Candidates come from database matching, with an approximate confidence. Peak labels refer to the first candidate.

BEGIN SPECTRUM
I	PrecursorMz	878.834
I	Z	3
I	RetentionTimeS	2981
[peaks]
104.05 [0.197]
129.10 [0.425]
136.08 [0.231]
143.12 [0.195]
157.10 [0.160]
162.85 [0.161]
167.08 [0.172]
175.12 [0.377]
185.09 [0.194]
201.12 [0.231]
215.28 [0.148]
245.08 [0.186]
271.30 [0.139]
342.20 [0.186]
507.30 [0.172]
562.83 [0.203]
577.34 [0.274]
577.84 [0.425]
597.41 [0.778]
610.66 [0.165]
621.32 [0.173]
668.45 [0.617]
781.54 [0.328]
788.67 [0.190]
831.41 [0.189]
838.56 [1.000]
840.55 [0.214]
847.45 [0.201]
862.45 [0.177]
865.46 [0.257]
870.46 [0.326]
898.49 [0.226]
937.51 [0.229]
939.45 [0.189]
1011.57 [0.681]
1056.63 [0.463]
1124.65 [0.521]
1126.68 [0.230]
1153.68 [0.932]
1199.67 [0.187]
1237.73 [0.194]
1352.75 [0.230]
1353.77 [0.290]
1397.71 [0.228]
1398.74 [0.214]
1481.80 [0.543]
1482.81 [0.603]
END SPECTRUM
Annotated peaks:
* 175.12 = y1
* 597.41 = y5
* 668.45 = y6
* 781.54 = y7
* 838.56 = y8
* 1056.63 = y10
* 1153.68 = y11
* 577.34 = y11^2
* 898.49 = b8
* 1011.57 = b9
* 1124.65 = b10
* 562.83 = b10^2
* 1237.73 = b11
* 1352.75 = b12
* 1481.80 = b13
* 157.10 = PS-28 internal
* 185.09 = PS internal
* 245.08 = DE internal
* 342.20 = LLD internal
* 104.05 = M immonium
* 1353.77 = b12 isotope
* 1482.81 = b13 isotope
Interpretation: ALMSRPELLLLDEPSMGLAPLLVR 99%
Chemical formula: C118H204N30O33S2; Monoisotopic mass: 2633.4649 Da; Explained intensity: 63%; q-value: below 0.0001; Neutral mass: 2633.480 Da; Residues the ladder does not order: A1-L8, S15-M16, P20-V23

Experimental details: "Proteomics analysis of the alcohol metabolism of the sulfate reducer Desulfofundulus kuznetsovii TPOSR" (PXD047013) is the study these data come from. The sample was obtained from Desulfofundulus sp. TPOSR. The digesting enzyme was trypsin. The measurements used Orbitrap Exploris 480 as the mass spectrometer and HCD for fragmentation.